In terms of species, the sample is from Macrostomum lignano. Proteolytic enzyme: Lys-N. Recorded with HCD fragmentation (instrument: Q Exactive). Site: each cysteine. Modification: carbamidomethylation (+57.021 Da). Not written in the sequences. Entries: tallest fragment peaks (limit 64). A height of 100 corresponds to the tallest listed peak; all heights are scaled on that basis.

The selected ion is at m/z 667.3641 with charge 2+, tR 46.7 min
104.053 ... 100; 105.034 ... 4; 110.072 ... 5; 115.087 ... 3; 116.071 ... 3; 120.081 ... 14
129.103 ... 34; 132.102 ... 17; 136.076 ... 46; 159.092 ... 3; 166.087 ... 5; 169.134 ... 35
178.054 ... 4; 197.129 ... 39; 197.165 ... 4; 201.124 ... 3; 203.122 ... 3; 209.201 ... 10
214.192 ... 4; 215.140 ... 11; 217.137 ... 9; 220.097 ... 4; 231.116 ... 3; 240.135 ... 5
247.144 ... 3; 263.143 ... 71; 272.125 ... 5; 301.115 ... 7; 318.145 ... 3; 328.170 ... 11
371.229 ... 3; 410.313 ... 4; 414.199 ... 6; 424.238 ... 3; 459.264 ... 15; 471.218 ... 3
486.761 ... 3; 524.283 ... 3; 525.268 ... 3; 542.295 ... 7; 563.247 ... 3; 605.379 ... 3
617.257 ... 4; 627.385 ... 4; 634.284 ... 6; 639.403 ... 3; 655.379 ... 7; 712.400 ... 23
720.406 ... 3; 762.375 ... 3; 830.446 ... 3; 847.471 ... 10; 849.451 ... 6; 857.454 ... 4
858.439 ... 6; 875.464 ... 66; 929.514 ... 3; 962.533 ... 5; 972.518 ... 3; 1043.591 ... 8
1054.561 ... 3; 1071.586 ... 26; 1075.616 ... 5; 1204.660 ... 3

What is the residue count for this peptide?
12 residues long.

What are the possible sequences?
{"KIANDIGYPVMI": 0.99}

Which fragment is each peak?
* 104.053 = imm M
* 263.143 = y2
* 875.464 = b8
* 136.076 = imm Y
* 197.129 = PV internal
* 169.134 = PV-CO internal
* 1071.586 = b10
* 712.400 = b7
* 132.102 = y1
* 459.264 = y4
* 328.170 = PVM internal
* 847.471 = a8
* 1043.591 = a10
* 542.295 = b5
* 655.379 = b6
* 301.115 = AND internal
* 414.199 = IAND internal
* 858.439 = b8-NH3
* 627.385 = a6
* 214.192 = a2
* 857.454 = b8-H2O
* 231.116 = VM internal
* 203.122 = VM-CO internal
* 524.283 = b5-H2O
* 525.268 = b5-NH3
* 318.145 = GYP internal
* 486.761 = b9++
* 972.518 = b9
* 1054.561 = b10-NH3

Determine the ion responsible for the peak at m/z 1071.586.
The peak at m/z 1071.586 is b10: the first 10 residues (KIANDIGYPV), charge 1+.

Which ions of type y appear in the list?
y1, y2 and y4.